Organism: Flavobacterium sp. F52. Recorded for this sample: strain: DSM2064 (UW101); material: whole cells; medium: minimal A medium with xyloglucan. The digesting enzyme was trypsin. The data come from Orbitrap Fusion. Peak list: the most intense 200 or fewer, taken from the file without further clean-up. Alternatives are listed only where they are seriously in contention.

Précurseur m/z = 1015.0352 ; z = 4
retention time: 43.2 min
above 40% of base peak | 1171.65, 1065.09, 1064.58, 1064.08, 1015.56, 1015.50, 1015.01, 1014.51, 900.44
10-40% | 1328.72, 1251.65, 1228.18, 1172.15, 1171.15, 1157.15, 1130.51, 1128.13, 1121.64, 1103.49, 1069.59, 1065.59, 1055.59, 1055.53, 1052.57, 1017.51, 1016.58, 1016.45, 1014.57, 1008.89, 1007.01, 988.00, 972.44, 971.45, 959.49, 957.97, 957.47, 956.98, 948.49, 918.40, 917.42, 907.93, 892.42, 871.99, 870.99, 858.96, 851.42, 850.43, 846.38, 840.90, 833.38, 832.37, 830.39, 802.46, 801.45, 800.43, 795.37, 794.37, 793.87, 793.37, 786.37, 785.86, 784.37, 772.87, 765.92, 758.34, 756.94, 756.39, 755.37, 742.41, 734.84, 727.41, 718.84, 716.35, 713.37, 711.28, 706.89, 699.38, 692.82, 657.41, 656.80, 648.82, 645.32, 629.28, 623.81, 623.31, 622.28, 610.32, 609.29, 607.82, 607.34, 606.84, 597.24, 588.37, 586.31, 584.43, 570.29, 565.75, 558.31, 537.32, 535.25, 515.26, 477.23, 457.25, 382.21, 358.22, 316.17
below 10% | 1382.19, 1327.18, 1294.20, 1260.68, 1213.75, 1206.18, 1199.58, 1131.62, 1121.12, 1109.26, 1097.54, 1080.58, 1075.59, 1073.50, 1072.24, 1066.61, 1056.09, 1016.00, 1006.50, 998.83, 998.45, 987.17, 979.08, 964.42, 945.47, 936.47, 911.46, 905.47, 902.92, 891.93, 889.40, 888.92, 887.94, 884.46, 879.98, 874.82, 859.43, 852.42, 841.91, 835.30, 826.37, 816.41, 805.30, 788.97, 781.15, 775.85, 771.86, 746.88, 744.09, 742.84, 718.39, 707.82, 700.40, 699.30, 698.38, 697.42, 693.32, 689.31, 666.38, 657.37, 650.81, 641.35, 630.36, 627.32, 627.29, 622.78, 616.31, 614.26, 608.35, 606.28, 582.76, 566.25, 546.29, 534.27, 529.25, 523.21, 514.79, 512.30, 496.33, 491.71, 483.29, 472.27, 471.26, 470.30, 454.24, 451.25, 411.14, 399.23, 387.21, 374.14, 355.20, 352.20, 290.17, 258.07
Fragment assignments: y4 (472.27); y5 (586.31); y10 2+ (558.31); y11 2+ (606.84); y12 2+ (657.37); y20 2+ (1064.08); y22 2+ (1171.15); y25 2+ (1328.72); b8 (830.39); b6-H2O (627.29); b7-NH3 (699.30); b9-H2O (998.45); y11 2+ 13C (607.34); y20 2+ 13C (1064.58); y20 2+ 13C2 (1065.09); y20 2+ 13C3 (1065.59); y22 2+ 13C (1171.65); y22 2+ 13C2 (1172.15)
Peptide call: TAVMNQANWNLSATTLTLPSGKPFLSTPTTITLNPLDK [tentative]
Observed mass: 4056.112 Da